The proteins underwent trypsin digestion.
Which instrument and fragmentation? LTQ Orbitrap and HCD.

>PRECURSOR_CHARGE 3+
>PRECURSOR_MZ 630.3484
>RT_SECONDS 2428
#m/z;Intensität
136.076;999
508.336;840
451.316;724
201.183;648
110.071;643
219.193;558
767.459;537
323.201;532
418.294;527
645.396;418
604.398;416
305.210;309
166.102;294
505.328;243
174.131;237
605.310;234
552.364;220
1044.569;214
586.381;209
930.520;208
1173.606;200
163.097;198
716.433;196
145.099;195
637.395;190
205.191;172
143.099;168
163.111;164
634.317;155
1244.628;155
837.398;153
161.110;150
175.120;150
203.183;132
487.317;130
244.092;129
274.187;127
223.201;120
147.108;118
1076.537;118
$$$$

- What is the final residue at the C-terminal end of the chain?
  K, that is, lysine.

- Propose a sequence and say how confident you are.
  (itraq8)-ISVYYNEAHGK(itraq8)
Conf.: firm, 99%

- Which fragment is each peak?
  y1 451.316, y2 508.336, y3 645.396, y3++ 323.201, y4 716.433, b1 418.294, b2 505.328, b3 604.398, b4 767.459, b5 930.520, b6 1044.569, b7 1173.606, b8 1244.628, y8-H2O++ 634.317, b2-H2O 487.317, b3-H2O 586.381, int(NE) 244.092, imm. H 110.071, imm. Y 136.076, tag ion 305.210

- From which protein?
  Tubulin beta chain (TUBB1, A0A3Q1M442), residues 47 to 57.

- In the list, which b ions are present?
  b1, b2, b3, b4, b5, b6, b7 and b8.

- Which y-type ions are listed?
  y1, y2, y3 and y4.